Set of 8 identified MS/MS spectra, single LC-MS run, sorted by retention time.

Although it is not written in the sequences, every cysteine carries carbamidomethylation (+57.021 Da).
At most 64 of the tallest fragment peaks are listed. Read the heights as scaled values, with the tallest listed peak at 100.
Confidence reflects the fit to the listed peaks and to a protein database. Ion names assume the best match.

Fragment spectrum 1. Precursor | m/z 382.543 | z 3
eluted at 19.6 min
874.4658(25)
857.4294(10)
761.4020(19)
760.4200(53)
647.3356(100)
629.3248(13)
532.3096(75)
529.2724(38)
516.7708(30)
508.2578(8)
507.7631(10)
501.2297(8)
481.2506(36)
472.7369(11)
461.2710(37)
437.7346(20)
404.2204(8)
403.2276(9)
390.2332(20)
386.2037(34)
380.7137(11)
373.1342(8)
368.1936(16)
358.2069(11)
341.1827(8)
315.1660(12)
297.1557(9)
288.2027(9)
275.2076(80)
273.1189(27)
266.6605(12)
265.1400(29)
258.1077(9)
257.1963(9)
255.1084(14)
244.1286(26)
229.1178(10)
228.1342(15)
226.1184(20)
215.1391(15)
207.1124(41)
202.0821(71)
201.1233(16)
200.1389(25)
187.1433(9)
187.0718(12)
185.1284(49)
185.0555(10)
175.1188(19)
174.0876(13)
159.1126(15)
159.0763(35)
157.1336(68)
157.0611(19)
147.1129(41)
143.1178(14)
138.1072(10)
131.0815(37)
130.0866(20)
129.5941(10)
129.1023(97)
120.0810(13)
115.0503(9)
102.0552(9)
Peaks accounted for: 647.3356 is y6, 129.1023 is y1-18, 275.2076 is y2, 532.3096 is y5, 202.0821 is SN internal, 157.1336 is a2, 760.4200 is y7, 185.1284 is b2, 147.1129 is y1, 461.2710 is y4, 131.0815 is AS-28 internal, 481.2506 is y9(2+), 159.0763 is AS internal, 386.2037 is b4, 516.7708 is y10(2+), 273.1189 is ASN internal, 244.1286 is DK internal, 200.1389 is NL-28 internal, 874.4658 is y8, 390.2332 is y3, 130.0866 is y1-17, 437.7346 is y8(2+), 368.1936 is b4-18, 201.1233 is LD-28 internal, 228.1342 is NL internal, 255.1084 is ASN-18 internal, 174.0876 is SN-28 internal, 629.3248 is y6-18, 266.6605 is y5(2+), 187.0718 is DA internal, 315.1660 is y6-18(2+), 472.7369 is y9-17(2+), 358.2069 is a4, 380.7137 is y7(2+), 507.7631 is y10-18(2+), 229.1178 is LD internal, 138.1072 is y2(2+), 129.5941 is y2-17(2+), 857.4294 is y8-17, 257.1963 is y2-18, 258.1077 is DAA internal, 373.1342 is DAAD internal, 508.2578 is y10-17(2+)
Shortlist: {"IASNLDAADKK": 0.99}
Mods: none

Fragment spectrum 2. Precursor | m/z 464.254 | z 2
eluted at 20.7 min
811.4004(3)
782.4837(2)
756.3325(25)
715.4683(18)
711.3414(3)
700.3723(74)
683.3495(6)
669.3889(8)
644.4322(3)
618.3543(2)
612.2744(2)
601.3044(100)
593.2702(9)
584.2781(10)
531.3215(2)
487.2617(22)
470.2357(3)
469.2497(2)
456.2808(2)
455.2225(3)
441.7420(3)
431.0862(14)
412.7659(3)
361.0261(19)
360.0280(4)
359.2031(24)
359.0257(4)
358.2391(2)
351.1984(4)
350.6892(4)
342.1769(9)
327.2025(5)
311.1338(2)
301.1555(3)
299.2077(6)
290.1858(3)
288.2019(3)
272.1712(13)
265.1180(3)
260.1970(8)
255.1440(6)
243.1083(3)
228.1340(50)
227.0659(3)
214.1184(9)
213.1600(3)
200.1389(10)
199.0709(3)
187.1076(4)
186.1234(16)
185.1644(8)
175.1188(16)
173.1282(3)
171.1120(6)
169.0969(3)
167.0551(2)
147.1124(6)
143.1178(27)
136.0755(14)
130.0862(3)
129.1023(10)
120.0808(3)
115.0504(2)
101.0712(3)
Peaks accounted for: 601.3044 is y5, 700.3723 is y6, 228.1340 is b3, 143.1178 is GI-28 internal, 359.2031 is y3, 487.2617 is y4, 186.1234 is VN-28 internal, 175.1188 is y1, 272.1712 is y2, 584.2781 is y5-17, 200.1389 is a3, 342.1769 is y3-17, 214.1184 is VN internal, 185.1644 is IV-28 internal, 171.1120 is GI internal, 255.1440 is y2-17, 299.2077 is a4, 683.3495 is y6-17, 327.2025 is b4, 350.6892 is y6(2+), 301.1555 is y5(2+), 470.2357 is y4-17, 213.1600 is IV internal, 243.1083 is NQ internal, 101.0712 is immonium Q, 469.2497 is y4-18, 115.0504 is b2
Shortlist: {"GGIVNQSPR": 0.99}
Mods: none

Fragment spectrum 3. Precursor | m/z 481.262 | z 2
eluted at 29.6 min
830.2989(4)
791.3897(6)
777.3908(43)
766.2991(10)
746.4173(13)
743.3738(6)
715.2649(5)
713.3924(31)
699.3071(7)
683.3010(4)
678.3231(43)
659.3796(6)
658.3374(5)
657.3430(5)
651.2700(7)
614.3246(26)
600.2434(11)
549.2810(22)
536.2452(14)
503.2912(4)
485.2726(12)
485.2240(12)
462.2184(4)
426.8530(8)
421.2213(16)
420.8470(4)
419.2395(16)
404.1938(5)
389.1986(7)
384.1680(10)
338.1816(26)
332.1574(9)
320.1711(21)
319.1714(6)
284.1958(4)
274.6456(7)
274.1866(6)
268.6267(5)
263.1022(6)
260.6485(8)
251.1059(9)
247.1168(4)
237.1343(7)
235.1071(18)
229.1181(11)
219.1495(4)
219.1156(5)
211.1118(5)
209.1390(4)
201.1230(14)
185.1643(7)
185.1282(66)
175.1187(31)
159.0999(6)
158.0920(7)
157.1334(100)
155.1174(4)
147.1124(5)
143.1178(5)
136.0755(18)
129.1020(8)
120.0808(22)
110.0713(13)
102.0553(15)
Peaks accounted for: 157.1334 is a2, 185.1282 is b2, 777.3908 is y6, 678.3231 is y5, 175.1187 is y1, 713.3924 is y6-64, 614.3246 is y5-64, 549.2810 is y4, 421.2213 is y3, 102.0553 is immonium E, 201.1230 is VE-28 internal, 229.1181 is VE internal, 389.1986 is y6(2+), 158.0920 is y1-17, 274.1866 is y2, 404.1938 is y3-17, 284.1958 is b3
Shortlist: {"ALVEQM(+15.99)VR": 0.99}
Mods: oxidation on M6
Probably co-isolated: M(+15.99)VHVEDDDM(+15.99)YR (3+, m/z 481.20): 338.1816 is y2, 384.1680 is b3, 600.2434 is y4, 715.2649 is y5, 830.2989 is y6

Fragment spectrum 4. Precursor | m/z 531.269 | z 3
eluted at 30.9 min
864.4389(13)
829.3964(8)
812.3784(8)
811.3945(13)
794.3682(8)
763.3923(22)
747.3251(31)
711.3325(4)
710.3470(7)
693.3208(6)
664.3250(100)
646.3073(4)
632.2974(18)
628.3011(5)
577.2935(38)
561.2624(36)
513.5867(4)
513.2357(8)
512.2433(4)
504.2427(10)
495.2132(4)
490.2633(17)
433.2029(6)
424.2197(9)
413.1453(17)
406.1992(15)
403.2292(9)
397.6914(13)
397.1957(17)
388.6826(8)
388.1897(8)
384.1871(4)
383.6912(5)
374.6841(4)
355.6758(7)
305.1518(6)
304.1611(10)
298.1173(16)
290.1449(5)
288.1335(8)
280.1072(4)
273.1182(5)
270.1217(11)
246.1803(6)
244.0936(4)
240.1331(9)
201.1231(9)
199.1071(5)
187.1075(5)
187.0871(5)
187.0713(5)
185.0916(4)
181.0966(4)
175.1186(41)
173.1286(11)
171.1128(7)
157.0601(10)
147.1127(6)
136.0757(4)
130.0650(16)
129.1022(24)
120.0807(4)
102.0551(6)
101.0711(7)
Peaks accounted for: 664.3250 is y6, 175.1186 is y1, 577.2935 is y5, 763.3923 is y7, 490.2633 is y4, 406.1992 is b8-18(2+), 864.4389 is y8, 811.3945 is b8-18, 173.1286 is TV-28 internal, 403.2292 is y3, 201.1231 is TV internal, 240.1331 is b2-17, 829.3964 is b8, 812.3784 is b8-17, 171.1128 is PT-28 internal, 101.0711 is a1, 355.6758 is b7-18(2+), 710.3470 is b7-18, 305.1518 is b6-18(2+), 102.0551 is immonium E, 273.1182 is y2-17, 290.1449 is y2, 187.0713 is GE internal, 199.1071 is PT internal, 187.1075 is VS internal, 711.3325 is b7-17, 120.0807 is b2-18(2+), 181.0966 is PT-18 internal, 512.2433 is b5-18, 185.0916 is SP internal
Shortlist: {"QKGESPTTVSSSIDR": 0.99}
Mods: none

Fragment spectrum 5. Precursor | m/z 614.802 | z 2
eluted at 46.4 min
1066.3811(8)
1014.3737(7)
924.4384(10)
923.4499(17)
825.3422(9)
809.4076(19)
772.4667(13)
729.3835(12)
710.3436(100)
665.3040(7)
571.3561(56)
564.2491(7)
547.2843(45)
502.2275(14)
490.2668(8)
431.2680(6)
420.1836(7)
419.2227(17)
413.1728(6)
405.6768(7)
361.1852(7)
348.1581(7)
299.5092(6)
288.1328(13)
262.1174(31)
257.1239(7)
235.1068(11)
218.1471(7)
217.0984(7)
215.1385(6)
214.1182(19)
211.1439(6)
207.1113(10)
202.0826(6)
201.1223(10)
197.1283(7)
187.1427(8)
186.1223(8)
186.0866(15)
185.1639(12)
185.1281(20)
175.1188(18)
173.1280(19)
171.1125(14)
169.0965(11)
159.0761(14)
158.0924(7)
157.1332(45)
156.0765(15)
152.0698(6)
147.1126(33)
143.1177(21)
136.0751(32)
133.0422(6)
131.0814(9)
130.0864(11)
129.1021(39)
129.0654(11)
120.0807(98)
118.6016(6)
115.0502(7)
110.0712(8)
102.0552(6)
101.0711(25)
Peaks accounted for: 710.3436 is y7, 120.0807 is immonium F, 547.2843 is y6, 129.1021 is y1-18, 147.1126 is y1, 136.0751 is immonium Y, 262.1174 is FN internal, 101.0711 is GA-28 internal, 809.4076 is y8, 214.1182 is NV internal, 419.2227 is y4, 923.4499 is y9, 186.0866 is NA internal, 159.0761 is b2, 502.2275 is b5-17, 288.1328 is b3-18, 129.0654 is GA internal, 235.1068 is SF internal, 130.0864 is y1-17, 201.1223 is y2-17, 207.1113 is SF-28 internal, 131.0814 is a2, 186.1223 is NV-28 internal, 490.2668 is y5, 218.1471 is y2, 665.3040 is b6-17, 217.0984 is SF-18 internal, 420.1836 is b4, 361.1852 is FNV internal, 158.0924 is NA-28 internal, 202.0826 is SN internal
Shortlist: {"ASFNVYGASNAK": 0.99}
Mods: none

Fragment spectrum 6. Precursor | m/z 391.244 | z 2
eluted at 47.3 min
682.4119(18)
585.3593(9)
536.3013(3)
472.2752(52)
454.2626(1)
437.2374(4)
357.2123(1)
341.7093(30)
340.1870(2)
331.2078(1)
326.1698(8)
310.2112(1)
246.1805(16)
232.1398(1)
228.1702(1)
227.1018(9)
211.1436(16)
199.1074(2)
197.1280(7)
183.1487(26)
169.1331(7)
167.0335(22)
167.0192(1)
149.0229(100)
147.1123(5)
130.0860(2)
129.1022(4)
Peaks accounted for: 472.2752 is y4, 341.7093 is y6(2+), 183.1487 is PL-28 internal, 682.4119 is y6, 246.1805 is y2, 211.1436 is PL internal, 227.1018 is PE internal, 585.3593 is y5, 326.1698 is PEV internal, 197.1280 is b2, 169.1331 is a2, 147.1123 is y1, 129.1022 is y1-18, 437.2374 is PLPE internal, 536.3013 is b5, 130.0860 is y1-17, 340.1870 is LPE internal, 199.1074 is PE-28 internal, 454.2626 is y4-18, 228.1702 is y2-18, 357.2123 is y3-18, 310.2112 is b3
Shortlist: {"VPLPEVK": 0.99}
Mods: none

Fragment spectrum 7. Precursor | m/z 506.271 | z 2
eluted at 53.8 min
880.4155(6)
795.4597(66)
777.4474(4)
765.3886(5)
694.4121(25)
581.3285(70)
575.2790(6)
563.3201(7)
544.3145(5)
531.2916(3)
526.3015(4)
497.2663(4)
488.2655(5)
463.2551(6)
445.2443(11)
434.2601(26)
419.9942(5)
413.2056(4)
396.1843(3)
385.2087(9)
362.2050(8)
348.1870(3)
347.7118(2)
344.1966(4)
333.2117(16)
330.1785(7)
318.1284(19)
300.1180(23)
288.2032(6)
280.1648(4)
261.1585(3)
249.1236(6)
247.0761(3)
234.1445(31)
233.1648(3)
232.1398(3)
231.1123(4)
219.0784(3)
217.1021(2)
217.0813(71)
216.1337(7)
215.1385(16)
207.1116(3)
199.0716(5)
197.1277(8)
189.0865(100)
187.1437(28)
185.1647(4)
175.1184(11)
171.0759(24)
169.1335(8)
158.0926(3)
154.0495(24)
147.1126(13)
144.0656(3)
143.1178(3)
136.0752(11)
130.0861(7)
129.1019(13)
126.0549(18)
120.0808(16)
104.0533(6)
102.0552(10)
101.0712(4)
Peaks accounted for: 189.0865 is a2, 217.0813 is b2, 581.3285 is y5, 795.4597 is y7, 234.1445 is y2, 187.1437 is TI-28 internal, 434.2601 is y4, 694.4121 is y6, 300.1180 is b3-18, 318.1284 is b3, 120.0808 is immonium F, 333.2117 is y3, 215.1385 is TI internal, 147.1126 is y1, 129.1019 is y1-18, 102.0552 is immonium E, 362.2050 is TIF internal, 197.1277 is TI-18 internal, 563.3201 is y5-18, 216.1337 is y2-18, 130.0861 is y1-17, 249.1236 is FT internal, 463.2551 is TIFT internal, 199.0716 is b2-18, 344.1966 is TIF-18 internal, 231.1123 is FT-18 internal, 777.4474 is y7-18, 497.2663 is p-18(2+), 413.2056 is b4-18, 233.1648 is IF-28 internal, 261.1585 is IF internal, 347.7118 is y6(2+)
Shortlist: {"SETIFTVSK": 0.99}
Mods: none

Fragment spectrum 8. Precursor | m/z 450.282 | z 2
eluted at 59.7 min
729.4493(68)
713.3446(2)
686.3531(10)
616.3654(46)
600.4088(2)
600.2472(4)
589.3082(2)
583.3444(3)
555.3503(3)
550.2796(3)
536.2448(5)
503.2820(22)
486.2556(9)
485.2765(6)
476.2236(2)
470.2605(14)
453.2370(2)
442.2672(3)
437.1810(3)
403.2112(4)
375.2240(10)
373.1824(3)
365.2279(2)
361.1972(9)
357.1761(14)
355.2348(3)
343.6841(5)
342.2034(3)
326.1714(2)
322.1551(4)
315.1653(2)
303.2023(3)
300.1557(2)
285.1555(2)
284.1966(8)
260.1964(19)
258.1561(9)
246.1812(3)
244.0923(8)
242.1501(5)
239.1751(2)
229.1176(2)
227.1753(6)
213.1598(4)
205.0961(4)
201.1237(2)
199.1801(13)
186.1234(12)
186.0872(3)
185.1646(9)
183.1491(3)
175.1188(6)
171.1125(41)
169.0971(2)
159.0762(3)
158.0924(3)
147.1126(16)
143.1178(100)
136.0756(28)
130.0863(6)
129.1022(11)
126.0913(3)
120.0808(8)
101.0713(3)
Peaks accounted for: 143.1178 is a2, 729.4493 is y6, 616.3654 is y5, 171.1125 is b2, 503.2820 is y4, 260.1964 is y2, 147.1126 is y1, 357.1761 is LQD internal, 470.2605 is ILQD internal, 199.1801 is IL-28 internal, 129.1022 is y1-18, 375.2240 is y3, 486.2556 is y4-17, 185.1646 is VI-28 internal, 284.1966 is b3, 244.0923 is QD internal, 130.0863 is y1-17, 227.1753 is IL internal, 242.1501 is LQ internal, 213.1598 is VI internal, 101.0713 is immonium Q, 355.2348 is ILQ internal, 201.1237 is DL-28 internal, 229.1176 is DL internal, 365.2279 is y6(2+)
Shortlist: {"AVILQDLK": 0.99}
Mods: none

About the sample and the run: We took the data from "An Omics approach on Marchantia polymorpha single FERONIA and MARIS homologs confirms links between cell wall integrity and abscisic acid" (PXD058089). This sample is of Marchantia polymorpha origin. Experimental condition: run type: fraction series; material: thallus with rhizoids; pooled conditions: Tak-1, Tak-2, Mpfer-1, Mpmri-1; extract: strong cation exchange fractionation; fraction: SCX fraction 6. The sample was digested using trypsin. Instrument: Q Exactive Plus; fragmentation: HCD.